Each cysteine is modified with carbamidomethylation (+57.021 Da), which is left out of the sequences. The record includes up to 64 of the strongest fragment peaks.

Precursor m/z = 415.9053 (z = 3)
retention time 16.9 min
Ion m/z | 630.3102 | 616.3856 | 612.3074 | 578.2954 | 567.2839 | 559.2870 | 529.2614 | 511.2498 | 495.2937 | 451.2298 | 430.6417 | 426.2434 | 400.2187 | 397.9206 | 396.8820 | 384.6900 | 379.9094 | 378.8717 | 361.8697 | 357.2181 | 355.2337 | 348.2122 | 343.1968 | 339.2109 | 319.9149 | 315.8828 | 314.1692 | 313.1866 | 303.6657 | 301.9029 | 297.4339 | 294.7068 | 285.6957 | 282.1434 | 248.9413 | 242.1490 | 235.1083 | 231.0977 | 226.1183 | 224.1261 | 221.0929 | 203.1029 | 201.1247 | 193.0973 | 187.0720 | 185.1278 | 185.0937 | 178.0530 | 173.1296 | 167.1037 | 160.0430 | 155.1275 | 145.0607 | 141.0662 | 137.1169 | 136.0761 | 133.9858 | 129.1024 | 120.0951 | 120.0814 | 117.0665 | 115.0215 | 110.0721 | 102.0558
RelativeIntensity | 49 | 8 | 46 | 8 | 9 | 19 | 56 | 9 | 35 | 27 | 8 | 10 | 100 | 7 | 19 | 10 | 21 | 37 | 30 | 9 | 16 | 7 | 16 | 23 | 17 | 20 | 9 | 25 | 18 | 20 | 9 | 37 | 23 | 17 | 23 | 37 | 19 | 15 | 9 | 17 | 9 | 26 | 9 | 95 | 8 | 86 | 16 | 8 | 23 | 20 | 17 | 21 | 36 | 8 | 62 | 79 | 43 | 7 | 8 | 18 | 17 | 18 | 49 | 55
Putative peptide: K[Label:13C(6)15N(2)]K[Label:13C(6)15N(2)]ETITESAGR[Label:13C(6)15N(4)]
Match confidence: 0.99
Modified residues: a heavy SILAC label on K1, a heavy SILAC label on K2 and a heavy SILAC label on R11 | Calculated monoisotopic mass: 1244.6935 Da | Mass error: +0.5 ppm | Bond coverage: 7 of 10 | Order not shown by the fragments: E3-I5
Fragment assignments: y4 (400.2187), y1 (185.1278), b2 2+ (137.1169), y5 (529.2614), Imm-E (102.0558), y6 (630.3102), y2 (242.1490), y3 (313.1866), y5-H2O (511.2498)

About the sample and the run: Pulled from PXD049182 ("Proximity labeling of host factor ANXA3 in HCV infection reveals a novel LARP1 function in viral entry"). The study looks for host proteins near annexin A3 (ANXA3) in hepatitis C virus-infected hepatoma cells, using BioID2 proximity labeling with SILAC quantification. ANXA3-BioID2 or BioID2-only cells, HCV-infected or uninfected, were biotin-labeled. Experimental condition: organism: Homo sapiens; hepatitis C virus; strain: Huh7.5; material: cell lysate streptavidin pull-down; extract: biotinylated proteins, streptavidin enrichment, in-gel trypsin digest. The digesting enzyme was trypsin. Instrument = Q Exactive; fragmentation = HCD.